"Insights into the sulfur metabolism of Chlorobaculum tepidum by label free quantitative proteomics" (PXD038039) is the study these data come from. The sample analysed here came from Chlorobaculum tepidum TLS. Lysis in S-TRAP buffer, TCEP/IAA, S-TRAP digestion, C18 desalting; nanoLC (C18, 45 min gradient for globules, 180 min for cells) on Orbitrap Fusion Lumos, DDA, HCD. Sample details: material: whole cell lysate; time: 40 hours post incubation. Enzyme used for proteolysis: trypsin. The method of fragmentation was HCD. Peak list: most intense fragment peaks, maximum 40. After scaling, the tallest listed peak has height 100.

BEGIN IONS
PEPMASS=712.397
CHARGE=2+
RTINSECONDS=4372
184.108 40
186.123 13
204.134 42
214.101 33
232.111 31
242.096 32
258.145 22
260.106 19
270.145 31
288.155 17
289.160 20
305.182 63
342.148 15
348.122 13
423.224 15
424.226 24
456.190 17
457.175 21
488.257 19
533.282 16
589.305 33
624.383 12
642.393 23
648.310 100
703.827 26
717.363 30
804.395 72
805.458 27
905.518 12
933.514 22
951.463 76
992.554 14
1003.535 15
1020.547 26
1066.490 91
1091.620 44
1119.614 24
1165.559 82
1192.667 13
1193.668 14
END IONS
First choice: RVVVSTYQSVTGK
Chance of being right: 0.99
Formula: C62H106N18O20
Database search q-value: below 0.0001
Protein: Aspartate-semialdehyde dehydrogenase (asd, Q8KB62)
Species: Chlorobaculum tepidum
Residues the ladder does not order: R1-T6, G12-K13
Fragment matches: 204.13 y2 | 305.18 y3 | 642.39 b6 | 805.46 b7 | 933.51 b8 | 1020.55 b9 | 1119.61 b10 | 186.12 y2-H2O | 288.16 y3-NH3 | 624.38 b6-H2O | 905.52 a8 | 992.55 a9 | 1091.62 a10 | 258.15 VTG internal
Probable co-eluting peptide: QMVDFSQTAQNR, charge 2, m/z 712.83; its peaks: 260.11 b2 | 289.16 y2 | 488.26 y4 | 589.31 y5 | 717.36 y6 | 804.40 y7 | 951.46 y8 | 1066.49 y9 | 1165.56 y10